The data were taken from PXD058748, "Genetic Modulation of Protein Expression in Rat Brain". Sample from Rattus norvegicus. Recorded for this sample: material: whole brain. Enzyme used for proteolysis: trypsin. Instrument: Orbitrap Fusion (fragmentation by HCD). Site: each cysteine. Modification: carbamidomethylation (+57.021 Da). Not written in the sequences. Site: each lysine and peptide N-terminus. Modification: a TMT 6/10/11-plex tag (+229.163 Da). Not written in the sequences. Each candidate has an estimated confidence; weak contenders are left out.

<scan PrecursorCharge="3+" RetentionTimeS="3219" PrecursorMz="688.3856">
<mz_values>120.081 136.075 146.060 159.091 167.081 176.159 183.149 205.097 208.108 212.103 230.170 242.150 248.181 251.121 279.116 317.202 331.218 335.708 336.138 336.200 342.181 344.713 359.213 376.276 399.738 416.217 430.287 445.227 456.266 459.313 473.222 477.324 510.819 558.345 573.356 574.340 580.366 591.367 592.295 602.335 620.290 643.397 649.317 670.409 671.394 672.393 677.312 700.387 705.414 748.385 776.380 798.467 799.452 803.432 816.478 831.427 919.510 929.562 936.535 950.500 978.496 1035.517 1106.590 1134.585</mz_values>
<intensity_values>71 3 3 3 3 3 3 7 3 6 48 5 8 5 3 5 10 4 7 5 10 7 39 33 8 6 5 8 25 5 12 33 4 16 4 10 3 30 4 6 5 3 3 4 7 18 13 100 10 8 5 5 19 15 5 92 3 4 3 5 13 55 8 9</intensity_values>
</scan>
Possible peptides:
- EPPFMFGVLQPNTK [almost certain]
Modifications: only the fixed ones; Molecular formula: C91[13C]8H153N19[15N]2O24S; Theoretical neutral mass: 2062.1327 Da; Explained intensity: 86%; Bond coverage: 12 of 13; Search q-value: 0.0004
Fragment matches: {"376.276": "y(1) +K", "477.324": "y(2) +T", "591.367": "y(3) +N", "344.713": "y(4)(2+) +P", "816.478": "y(5) +Q", "929.562": "y(6) +L", "359.213": "b(1) +E", "456.266": "b(2) +P", "700.387": "b(4) +PF", "831.427": "b(5) +M", "978.496": "b(6) +F", "1035.517": "b(7) +G", "1134.585": "b(8) +V", "459.313": "y(2)-18", "573.356": "y(3)-18", "574.340": "y(3)-17", "670.409": "y(4)-18", "671.394": "y(4)-17", "335.708": "y(4)-18(2+)", "336.200": "y(4)-17(2+)", "798.467": "y(5)-18", "799.452": "y(5)-17", "399.738": "y(5)-18(2+)", "331.218": "a(1)", "672.393": "a(4)", "803.432": "a(5)", "950.500": "a(6)", "1106.590": "a(8)", "205.097": "int. FG", "212.103": "int. PN", "242.150": "int. LQ", "251.121": "int. FM-28", "279.116": "int. FM", "336.138": "int. MFG", "342.181": "int. PPF", "473.222": "int. PPFM", "620.290": "int. PPFMF", "677.312": "int. PPFMFG", "120.081": "immonium F", "230.170": "cleaved tag"}